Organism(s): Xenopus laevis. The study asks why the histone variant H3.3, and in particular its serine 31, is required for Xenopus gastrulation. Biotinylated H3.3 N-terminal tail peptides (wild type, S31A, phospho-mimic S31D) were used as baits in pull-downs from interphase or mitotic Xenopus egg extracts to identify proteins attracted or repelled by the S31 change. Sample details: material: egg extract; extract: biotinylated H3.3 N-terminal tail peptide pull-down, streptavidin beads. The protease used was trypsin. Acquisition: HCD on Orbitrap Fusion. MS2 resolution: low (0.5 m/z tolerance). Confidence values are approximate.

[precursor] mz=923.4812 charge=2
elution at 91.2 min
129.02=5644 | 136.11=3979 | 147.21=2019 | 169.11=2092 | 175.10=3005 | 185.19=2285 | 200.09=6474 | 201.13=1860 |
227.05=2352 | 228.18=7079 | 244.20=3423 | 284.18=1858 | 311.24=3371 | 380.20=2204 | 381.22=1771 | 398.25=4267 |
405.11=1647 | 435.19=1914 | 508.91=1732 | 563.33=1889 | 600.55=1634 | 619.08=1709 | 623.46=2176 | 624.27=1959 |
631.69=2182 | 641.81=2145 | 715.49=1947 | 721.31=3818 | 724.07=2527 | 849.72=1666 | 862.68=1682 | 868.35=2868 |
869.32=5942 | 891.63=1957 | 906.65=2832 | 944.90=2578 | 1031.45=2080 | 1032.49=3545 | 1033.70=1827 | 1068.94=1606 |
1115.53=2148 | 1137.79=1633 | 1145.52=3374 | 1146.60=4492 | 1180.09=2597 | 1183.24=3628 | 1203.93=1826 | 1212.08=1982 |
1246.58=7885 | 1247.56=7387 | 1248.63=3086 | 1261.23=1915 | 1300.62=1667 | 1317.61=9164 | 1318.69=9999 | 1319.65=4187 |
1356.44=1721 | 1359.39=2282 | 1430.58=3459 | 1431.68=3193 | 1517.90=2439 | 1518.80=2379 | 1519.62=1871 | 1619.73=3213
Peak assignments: 175.10 [y1 +R], 435.19 [y3 +FL], 563.33 [y4 +Q], 721.31 [y6 +GT], 868.35 [y7 +F], 1031.45 [y8 +Y], 1145.52 [y9 +N], 1246.58 [y10 +T], 1317.61 [y11 +A], 1430.58 [y12 +I], 1517.90 [y13 +S], 228.18 [b2 +NL], 1300.62 [y11-NH3], 398.25 [b4-H2O], 200.09 [a2], 136.11 [Y immonium], 1247.56 [y10 iso1], 1431.68 [y12 iso1], 1518.80 [y13 iso1]
Interpretation: NLTSIATNYFGTQFLR (high, 99%)
Error: +3.1 ppm; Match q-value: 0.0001; Order not shown by the fragments: N1-L2, G11-T12, F14-L15